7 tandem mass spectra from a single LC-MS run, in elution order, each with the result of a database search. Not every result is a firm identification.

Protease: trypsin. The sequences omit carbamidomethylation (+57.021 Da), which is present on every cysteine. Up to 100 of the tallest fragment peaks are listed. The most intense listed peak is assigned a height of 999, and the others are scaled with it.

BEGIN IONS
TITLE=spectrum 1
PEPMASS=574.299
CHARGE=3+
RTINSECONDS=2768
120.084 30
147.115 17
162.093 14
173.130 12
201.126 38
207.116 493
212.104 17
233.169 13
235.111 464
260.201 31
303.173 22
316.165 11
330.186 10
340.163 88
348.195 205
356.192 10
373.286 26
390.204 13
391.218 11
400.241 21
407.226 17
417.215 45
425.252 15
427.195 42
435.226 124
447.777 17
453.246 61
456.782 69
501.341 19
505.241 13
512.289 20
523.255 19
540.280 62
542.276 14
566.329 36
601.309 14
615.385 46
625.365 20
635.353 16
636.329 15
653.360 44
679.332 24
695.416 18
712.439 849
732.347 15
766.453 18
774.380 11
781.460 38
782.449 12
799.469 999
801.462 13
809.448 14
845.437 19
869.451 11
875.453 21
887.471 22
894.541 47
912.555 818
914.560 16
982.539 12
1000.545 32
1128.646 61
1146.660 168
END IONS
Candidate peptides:
#1 ARPEFMLPVHFYGR via the M+1 peak (prob. 0.80)
Precursor neutral mass: 1719.875 Da (M+1 peak)
Annotation: 542.276 (y4) | 601.309 (b5) | 679.332 (y5) | 732.347 (b6) | 845.437 (b7) | 875.453 (y7)

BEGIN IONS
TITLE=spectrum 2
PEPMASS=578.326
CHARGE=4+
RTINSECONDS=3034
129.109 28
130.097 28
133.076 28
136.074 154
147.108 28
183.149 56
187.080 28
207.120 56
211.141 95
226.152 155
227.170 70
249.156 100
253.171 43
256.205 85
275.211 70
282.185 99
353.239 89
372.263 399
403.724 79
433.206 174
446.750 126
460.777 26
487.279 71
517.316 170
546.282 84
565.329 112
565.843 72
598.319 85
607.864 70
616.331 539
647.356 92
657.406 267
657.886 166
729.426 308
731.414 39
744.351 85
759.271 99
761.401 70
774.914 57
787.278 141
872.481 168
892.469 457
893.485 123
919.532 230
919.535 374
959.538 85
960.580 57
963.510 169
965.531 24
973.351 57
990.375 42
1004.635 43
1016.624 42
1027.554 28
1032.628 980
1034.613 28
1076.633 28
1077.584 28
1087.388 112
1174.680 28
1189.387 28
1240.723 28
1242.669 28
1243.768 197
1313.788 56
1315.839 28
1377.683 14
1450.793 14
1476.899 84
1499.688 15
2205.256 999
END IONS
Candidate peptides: no peptide assigned
Precursor neutral mass: 2309.275 Da

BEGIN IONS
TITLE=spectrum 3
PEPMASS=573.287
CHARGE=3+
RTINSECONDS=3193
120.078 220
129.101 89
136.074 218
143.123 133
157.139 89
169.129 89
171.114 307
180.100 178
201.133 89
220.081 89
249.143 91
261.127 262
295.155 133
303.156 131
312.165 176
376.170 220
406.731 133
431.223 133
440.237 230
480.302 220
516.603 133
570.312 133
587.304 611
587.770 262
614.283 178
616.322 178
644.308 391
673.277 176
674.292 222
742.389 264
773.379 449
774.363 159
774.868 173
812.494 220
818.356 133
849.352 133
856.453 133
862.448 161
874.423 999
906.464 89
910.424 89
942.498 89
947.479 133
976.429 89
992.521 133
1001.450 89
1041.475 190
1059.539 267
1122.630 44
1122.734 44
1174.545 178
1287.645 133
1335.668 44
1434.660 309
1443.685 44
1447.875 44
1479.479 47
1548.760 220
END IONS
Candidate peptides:
#1 GLLM[+15.9949]LDGQTWFQHR (prob. 0.99)
Intensity explained: 53%
Precursor neutral mass: 1716.839 Da
Residues the ladder does not order: G1-L2, G7-Q8, Q12-R14
Annotation: 120.078 (imm. F) | 143.123 (a2) | 171.114 (b2) | 261.127 (internal LM[+15.9949]) | 295.155 (y2-NH3) | 431.223 (b4) | 440.237 (y3) | 587.304 (y4) | 587.770 (y9++) | 644.308 (y10++) | 773.379 (y5) | 774.363 (y12++) | 774.868 (y12++ isotope) | 856.453 (y6-H2O) | 874.423 (y6) | 1041.475 (y8-H2O) | 1059.539 (y8) | 1174.545 (y9) | 1287.645 (y10) | 1434.660 (y11)

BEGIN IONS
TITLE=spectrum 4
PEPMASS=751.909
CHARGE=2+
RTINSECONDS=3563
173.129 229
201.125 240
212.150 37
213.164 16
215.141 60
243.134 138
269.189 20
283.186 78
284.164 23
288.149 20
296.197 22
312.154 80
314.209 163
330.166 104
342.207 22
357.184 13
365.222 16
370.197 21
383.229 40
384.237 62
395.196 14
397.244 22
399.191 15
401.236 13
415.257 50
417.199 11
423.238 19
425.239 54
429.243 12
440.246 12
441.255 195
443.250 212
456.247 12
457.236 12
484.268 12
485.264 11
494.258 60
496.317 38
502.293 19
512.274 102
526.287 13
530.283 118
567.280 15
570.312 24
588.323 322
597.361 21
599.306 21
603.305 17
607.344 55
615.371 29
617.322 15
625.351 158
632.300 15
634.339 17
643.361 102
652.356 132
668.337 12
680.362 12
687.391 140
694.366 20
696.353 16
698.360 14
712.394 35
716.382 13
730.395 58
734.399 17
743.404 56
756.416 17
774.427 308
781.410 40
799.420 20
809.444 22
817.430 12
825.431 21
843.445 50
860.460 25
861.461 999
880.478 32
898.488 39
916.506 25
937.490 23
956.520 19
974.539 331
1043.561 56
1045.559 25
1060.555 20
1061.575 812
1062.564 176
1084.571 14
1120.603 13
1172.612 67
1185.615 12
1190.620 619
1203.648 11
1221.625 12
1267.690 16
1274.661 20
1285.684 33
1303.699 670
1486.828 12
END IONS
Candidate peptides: no peptide assigned
Precursor neutral mass: 1501.803 Da

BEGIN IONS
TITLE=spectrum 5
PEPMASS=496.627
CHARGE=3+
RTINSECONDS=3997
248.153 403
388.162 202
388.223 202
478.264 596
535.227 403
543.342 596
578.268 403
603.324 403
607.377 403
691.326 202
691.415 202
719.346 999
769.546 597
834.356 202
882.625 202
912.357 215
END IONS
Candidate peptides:
#1 FCNLALLLPVVTK (prob. 0.90)
Intensity explained: 55%
Precursor neutral mass: 1486.859 Da
Residues the ladder does not order: F1-L4, P9-V11, T12-K13
Annotation: 248.153 (y2) | 388.162 (internal CNL) | 535.227 (b4) | 543.342 (y5) | 719.346 (b6) | 769.546 (y7) | 882.625 (y8)

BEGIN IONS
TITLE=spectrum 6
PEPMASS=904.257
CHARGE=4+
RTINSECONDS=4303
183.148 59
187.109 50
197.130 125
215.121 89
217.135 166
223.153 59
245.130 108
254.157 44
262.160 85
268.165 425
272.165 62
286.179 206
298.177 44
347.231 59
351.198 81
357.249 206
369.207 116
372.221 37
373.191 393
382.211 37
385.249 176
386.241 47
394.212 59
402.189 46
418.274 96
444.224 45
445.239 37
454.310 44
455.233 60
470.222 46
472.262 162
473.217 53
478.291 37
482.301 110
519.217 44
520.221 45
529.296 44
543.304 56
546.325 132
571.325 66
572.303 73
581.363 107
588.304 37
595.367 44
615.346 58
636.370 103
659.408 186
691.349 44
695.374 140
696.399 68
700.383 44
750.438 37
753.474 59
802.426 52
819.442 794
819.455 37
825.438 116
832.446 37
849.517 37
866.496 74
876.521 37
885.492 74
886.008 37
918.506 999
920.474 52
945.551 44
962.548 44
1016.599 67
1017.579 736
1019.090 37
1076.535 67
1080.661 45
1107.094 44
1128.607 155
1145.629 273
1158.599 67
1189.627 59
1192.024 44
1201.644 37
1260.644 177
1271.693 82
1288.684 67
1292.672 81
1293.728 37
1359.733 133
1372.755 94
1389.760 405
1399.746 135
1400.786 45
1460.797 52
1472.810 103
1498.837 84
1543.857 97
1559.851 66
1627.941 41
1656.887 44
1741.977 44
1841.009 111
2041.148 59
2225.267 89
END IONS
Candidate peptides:
#1 LTAVPLSALVDEPVHIQVTGLAPFQVVCLQASLK (prob. 0.99)
Intensity explained: 67%
Precursor neutral mass: 3612.999 Da
Residues the ladder does not order: L1-A3, S7-A8, L9-D11, P13-V18, T19-G20, S32-K34
Annotation: 197.130 (b2-H2O) | 217.135 (internal PF-CO) | 245.130 (internal PF) | 268.165 (b3-H2O) | 272.165 (internal TAV) | 286.179 (b3) | 298.177 (internal PLS) | 347.231 (y3) | 357.249 (a4) | 373.191 (internal PFQ) | 385.249 (b4) | 418.274 (y4) | 444.224 (internal APFQ) | 454.310 (a5) | 472.262 (internal PFQV) | 473.217 (internal CLQA) | 482.301 (b5) | 529.296 (y5-NH3) | 546.325 (y5) | 571.325 (internal PFQVV) | 581.363 (internal PLSALV) | 595.367 (b6) | 659.408 (y6) | 695.374 (y12++) | 753.474 (b8) | 802.426 (y22+++) | 819.442 (y7) | 819.455 (b16-H2O++) | 866.496 (y16++) | 918.506 (y8) | 1017.579 (y9) | 1080.661 (b11) | 1128.607 (y10-NH3) | 1145.629 (y10) | 1288.684 (b13-H2O) | 1292.672 (y11) | 1372.755 (y12-NH3) | 1389.760 (y12) | 1460.797 (y13) | 1741.977 (y33-H2O++) | 2041.148 (b20) | 2225.267 (b22)

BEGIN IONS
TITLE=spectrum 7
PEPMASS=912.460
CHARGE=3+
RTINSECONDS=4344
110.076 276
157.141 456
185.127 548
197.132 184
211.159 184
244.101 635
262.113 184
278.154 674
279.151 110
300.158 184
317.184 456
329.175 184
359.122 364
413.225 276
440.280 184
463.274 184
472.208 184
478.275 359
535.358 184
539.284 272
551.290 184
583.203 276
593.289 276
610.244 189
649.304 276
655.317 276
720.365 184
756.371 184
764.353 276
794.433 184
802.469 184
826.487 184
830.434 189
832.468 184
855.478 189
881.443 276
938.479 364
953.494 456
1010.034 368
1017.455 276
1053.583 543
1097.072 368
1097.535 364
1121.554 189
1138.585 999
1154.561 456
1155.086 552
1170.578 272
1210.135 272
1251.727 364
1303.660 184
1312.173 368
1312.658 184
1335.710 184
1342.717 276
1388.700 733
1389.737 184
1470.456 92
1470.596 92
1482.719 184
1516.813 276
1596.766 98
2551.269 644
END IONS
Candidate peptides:
#1 LADQDSSIEIFQHISLMTLDTVMK (prob. 0.99)
Intensity explained: 43%
Precursor neutral mass: 2734.358 Da
Residues the ladder does not order: L1-A2, E9-F11, H13-I14, S15-L16, M17-L19, T21-V22, M23-K24
Annotation: 185.127 (b2) | 278.154 (y2) | 300.158 (b3) | 359.122 (internal DQD) | 478.275 (y4) | 593.289 (y5) | 938.479 (y8) | 953.494 (y16++) | 1010.034 (y17++) | 1053.583 (y18++) | 1097.072 (y19++) | 1121.554 (y10-NH3) | 1138.585 (y10) | 1154.561 (y20++) | 1210.135 (y21-NH3++) | 1388.700 (y12) | 1516.813 (y13) | 2551.269 (y22)